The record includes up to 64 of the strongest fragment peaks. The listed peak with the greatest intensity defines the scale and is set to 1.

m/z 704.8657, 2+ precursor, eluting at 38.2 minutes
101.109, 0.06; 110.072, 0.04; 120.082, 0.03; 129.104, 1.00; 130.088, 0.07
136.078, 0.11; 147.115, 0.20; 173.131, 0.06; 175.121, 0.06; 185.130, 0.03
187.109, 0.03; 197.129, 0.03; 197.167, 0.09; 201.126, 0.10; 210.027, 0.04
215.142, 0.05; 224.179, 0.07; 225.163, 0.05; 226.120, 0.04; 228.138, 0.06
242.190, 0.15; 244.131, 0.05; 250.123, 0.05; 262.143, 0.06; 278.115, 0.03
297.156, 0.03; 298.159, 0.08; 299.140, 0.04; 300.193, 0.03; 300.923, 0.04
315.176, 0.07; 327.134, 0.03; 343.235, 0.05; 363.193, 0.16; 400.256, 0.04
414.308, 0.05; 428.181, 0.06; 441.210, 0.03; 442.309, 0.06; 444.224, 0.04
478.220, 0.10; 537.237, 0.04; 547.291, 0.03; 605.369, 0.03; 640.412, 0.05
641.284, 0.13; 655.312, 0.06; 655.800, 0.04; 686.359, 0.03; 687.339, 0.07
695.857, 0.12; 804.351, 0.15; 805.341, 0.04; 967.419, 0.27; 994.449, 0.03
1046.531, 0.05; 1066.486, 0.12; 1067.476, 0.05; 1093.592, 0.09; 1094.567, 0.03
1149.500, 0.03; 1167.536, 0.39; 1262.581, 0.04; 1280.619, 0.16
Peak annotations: {"y1 +K": 147.115, "y2 +D": 262.143, "y3 +T": 363.193, "y4 +D": 478.220, "y5 +Y": 641.284, "y6 +Y": 804.351, "y7 +Y": 967.419, "y8 +V": 1066.486, "y9 +T": 1167.536, "y10 +L": 1280.619, "b2 +KL": 242.190, "b3 +T": 343.235, "b4 +V": 442.309, "b5 +Y": 605.369, "b8 +YYD": 1046.531, "y1-H2O": 129.104, "y1-NH3": 130.088, "y2-H2O": 244.131, "b2-H2O": 224.179, "b2-NH3": 225.163, "a1": 101.109, "prec-H2O++": 695.857, "internal TV-CO": 173.131, "internal LT-H2O": 197.129, "internal TV": 201.126, "internal LT": 215.142, "Y immonium": 136.078}
Call: KLTVYYYDTDK
Match probability: 0.99
Competing matches: none close
Mods: none | Molecular formula: C66H97N13O21 | Monoisotopic mass: 1407.6922 Da | Backbone bonds with an ion: 10 of 10 | Order not fixed by the main ion series: none

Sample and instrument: Sample conditions: material: bacterial cells; medium: meat simulation medium; time: exponential growth phase. Digest: trypsin. The instrument in this experiment was Q Exactive HF-X; ions were fragmented by HCD.